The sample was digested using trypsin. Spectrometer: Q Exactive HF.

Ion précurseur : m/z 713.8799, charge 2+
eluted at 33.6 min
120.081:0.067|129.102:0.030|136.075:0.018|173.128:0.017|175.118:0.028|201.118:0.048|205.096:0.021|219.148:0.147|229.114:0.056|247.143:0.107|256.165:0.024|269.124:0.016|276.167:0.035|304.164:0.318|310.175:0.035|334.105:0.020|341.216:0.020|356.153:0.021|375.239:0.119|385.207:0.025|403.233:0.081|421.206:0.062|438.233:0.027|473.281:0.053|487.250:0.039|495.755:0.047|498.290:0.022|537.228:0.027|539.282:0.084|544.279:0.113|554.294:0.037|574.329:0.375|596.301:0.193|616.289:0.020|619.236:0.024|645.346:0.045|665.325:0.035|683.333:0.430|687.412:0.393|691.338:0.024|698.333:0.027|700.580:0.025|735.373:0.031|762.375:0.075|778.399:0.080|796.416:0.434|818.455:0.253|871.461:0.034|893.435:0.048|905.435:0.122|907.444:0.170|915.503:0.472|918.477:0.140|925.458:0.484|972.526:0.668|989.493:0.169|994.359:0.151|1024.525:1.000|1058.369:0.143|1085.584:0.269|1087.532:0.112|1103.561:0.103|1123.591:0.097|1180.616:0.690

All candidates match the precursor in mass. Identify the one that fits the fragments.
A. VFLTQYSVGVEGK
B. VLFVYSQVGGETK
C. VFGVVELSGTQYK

C, peptide VFGVVELSGTQYK. b and y ions matched in the spectrum: 2 for A, 0 for B and 13 for C.

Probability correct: 99%
Fragment ions: {"imm F": 120.08, "y_1-H2O": 129.10, "imm Y": 136.08, "int(FG)": 205.10, "a_2": 219.15, "b_2": 247.14, "int(GVV)": 256.17, "a_3": 276.17, "b_3": 304.16, "y_2": 310.18, "a_4": 375.24, "int(GVVE)": 385.21, "b_4": 403.23, "y_3-NH3": 421.21, "y_3": 438.23, "y_4": 539.28, "y_5": 596.30, "y_6-H2O": 665.33, "y_6": 683.33, "y_7-H2O": 778.40, "y_7": 796.42, "y_8-H2O": 907.44, "y_8": 925.46, "y_9": 1024.53, "y_10": 1123.59, "y_11": 1180.62}